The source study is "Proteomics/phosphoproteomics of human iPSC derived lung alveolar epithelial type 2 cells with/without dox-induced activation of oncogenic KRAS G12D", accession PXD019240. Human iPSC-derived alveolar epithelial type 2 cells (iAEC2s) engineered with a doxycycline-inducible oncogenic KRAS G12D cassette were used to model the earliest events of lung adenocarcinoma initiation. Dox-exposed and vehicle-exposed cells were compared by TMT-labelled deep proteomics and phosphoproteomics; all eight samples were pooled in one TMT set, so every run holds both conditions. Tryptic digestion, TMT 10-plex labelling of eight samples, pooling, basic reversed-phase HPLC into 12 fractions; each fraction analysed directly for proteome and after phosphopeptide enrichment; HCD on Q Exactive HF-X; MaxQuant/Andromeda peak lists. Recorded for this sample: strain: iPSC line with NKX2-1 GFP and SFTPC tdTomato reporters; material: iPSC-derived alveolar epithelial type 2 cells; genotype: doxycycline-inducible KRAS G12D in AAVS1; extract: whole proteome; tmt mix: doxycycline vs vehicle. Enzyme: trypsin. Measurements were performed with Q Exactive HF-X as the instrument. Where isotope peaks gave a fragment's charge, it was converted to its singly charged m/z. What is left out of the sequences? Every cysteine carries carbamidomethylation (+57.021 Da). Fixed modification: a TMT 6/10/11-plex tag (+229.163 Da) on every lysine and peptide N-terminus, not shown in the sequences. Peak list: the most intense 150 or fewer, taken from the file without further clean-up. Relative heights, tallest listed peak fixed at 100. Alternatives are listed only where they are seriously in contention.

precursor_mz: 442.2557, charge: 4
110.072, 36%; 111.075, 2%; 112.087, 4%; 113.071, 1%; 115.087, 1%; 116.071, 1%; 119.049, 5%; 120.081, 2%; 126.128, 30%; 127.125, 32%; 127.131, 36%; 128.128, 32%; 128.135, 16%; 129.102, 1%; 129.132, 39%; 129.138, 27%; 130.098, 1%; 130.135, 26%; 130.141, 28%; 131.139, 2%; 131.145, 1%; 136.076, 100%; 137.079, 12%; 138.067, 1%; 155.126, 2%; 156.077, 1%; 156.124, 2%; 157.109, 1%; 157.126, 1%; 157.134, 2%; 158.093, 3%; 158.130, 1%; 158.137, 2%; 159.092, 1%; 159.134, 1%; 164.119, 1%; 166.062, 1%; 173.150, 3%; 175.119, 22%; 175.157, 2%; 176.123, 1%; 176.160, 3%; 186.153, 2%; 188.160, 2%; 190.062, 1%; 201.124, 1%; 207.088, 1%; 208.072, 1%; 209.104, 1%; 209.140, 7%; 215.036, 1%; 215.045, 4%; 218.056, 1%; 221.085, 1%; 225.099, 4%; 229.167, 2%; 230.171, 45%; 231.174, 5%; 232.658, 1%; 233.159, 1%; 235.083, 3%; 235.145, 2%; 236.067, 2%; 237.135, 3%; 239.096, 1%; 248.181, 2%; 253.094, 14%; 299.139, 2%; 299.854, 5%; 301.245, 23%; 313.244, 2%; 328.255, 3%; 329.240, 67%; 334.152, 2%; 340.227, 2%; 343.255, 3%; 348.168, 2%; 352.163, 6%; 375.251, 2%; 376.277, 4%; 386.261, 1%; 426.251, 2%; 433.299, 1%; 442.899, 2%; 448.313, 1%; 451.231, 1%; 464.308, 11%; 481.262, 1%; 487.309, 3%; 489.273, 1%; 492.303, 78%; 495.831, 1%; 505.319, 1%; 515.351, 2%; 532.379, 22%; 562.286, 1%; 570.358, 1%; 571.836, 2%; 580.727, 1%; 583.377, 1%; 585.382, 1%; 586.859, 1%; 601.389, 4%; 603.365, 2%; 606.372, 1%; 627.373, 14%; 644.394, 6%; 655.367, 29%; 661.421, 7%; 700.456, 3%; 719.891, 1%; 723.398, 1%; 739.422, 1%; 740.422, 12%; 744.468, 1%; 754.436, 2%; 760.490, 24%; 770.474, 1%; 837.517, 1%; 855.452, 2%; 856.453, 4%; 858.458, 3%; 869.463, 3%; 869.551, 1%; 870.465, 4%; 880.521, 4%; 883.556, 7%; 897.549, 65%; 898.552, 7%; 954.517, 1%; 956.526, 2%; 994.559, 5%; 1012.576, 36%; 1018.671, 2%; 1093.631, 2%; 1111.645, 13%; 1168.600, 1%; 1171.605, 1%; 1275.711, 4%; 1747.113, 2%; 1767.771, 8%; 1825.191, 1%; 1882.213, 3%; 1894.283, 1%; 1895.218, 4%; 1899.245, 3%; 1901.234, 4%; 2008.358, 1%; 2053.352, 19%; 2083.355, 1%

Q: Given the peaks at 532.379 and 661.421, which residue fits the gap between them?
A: Gap of 129.042 observed, consistent with residue mass 129.043 for glutamate (E).

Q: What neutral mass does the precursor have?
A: By the relation M = (m/z − 1.00728) × 4, M is 1764.994 Da.

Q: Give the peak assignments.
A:
175.12,y1 +R
532.38,y2 +K
661.42,y3 +E
760.49,y4 +V
897.55,y5 +H
299.85,y5+++
1012.58,y6 +D
1111.65,y7 +V
329.24,b1 +V
492.30,b2 +Y
655.37,b3 +Y
754.44,b4 +V
869.46,b5 +D
157.11,y1-H2O
158.09,y1-NH3
515.35,y2-NH3
644.39,y3-NH3
880.52,y5-NH3
994.56,y6-H2O
1093.63,y7-H2O
301.25,a1
464.31,a2
627.37,a3
209.14,int. HV-CO
225.10,int. DH-CO
237.14,int. HV
253.09,int. DH
352.16,int. VDH
451.23,int. VDHV
487.31,int. EK
110.07,imm(H)
112.09,imm(R-NH3)
136.08,imm(Y)
230.17,tag ion
126.13,reporter ion
127.13,reporter ion
127.13,reporter ion
128.13,reporter ion
128.14,reporter ion
129.13,reporter ion
129.14,reporter ion
130.14,reporter ion
130.14,reporter ion
131.14,reporter ion
131.15,reporter ion
111.08,imm(H) isotope
137.08,imm(Y) isotope
176.12,y1 isotope
231.17,tag ion isotope
898.55,y5 isotope

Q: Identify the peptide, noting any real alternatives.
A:
1. VYYVDHVEKR, 99%

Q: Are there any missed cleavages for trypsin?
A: The chain stayed uncut after K9, which makes 1.

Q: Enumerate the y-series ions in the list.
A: y1, y2, y3, y4, y5, y6 and y7.

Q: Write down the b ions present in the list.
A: b1, b2, b3, b4 and b5.

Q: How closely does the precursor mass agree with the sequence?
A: That is an error of +0.5 ppm, since the calculated m/z is 442.2555.